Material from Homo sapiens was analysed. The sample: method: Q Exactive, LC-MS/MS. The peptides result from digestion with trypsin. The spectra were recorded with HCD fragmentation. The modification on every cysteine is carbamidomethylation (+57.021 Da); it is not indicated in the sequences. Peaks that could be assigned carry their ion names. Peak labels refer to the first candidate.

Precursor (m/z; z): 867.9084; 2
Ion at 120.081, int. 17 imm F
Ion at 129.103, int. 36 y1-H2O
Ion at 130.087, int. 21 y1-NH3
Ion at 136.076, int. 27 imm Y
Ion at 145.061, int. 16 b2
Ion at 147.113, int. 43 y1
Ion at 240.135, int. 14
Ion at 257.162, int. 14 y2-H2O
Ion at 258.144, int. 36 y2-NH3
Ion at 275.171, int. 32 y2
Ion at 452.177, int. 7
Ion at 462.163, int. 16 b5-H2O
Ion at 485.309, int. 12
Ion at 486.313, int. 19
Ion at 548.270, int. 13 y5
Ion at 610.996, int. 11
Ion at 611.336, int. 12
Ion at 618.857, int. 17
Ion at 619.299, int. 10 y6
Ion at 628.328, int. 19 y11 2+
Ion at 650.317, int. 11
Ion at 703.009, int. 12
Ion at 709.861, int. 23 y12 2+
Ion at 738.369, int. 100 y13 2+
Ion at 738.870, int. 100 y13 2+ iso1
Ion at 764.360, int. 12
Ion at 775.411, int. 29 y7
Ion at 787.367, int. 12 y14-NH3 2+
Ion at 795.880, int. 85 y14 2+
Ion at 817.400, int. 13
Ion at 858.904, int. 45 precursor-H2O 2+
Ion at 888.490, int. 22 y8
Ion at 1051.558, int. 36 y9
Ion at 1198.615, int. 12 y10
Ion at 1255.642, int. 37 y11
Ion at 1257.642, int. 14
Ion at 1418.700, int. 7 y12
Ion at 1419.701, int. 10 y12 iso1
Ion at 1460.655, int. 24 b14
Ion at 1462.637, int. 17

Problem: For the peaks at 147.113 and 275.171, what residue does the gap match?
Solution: Delta = 128.058; match: glutamine (Q) (residue mass 128.059).

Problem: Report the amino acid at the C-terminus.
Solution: K = lysine.

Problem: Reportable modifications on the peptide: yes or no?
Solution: Yes, as follows: deamidation on N3.

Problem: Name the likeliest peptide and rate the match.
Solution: GSN[Deamidated]GYGFYLRAGSEQK, 99%

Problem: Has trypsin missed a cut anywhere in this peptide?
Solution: The number of missed sites is 1: after R10.